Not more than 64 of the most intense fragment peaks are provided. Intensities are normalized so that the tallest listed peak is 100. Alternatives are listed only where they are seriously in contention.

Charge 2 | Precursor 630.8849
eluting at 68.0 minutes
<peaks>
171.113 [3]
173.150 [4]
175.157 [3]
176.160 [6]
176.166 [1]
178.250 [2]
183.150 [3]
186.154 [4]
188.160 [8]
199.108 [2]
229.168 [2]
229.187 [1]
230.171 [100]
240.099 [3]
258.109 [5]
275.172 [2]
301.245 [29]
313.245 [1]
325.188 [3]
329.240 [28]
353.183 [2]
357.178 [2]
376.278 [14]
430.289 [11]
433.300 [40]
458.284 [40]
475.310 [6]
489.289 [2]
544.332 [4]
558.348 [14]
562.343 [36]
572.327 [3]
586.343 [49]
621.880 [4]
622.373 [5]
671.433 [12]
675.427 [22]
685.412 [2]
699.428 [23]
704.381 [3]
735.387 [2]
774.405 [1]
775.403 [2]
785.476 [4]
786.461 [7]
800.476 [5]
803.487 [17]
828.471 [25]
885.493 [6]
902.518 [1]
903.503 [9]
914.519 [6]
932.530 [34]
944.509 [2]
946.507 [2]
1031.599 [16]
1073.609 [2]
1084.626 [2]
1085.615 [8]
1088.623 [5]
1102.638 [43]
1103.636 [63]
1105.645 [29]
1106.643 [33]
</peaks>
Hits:
1) [TMT6plex]-VEQIEGK[TMT6plex], 99%
Modifications: a TMT 6/10/11-plex tag on the N-terminus and a TMT 6/10/11-plex tag on K7; Formula: C50[13C]8H99N11[15N]2O17; Precursor mass error: +4.9 ppm; Bonds covered: 6 of 6; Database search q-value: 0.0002; From protein: Pantothenate synthetase (panC, B8FZE0); Residues: 253-259; Protein's organism: Desulfitobacterium hafniense; Precursor neutral mass: 1259.755 Da
Fragment assignments:
whole tag: 230.171
internal EQ-H2O: 240.099
internal EQ: 258.109
a1+: 301.245
b1+: 329.240
y1+: 376.278
a2+: 430.289
y2+: 433.300
b2+: 458.284
y3-H2O+: 544.332
a3+: 558.348
y3+: 562.343
b3+: 586.343
parent-H2O++: 621.880
parent-NH3++: 622.373
a4+: 671.433
y4+: 675.427
b4+: 699.428
y5-H2O+: 785.476
y5-NH3+: 786.461
a5+: 800.476
y5+: 803.487
b5+: 828.471
b6+: 885.493
y6-H2O+: 914.519
y6+: 932.530

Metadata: Sample: Desulfitobacterium hafniense DCB-2. Conditions of this sample: strain: DCB-2; material: cells; extract: OFF-Gel peptide fraction; fraction: 02. Digested with trypsin. The peptide ions were fragmented by HCD; the mass spectrometer was Orbitrap Fusion Lumos.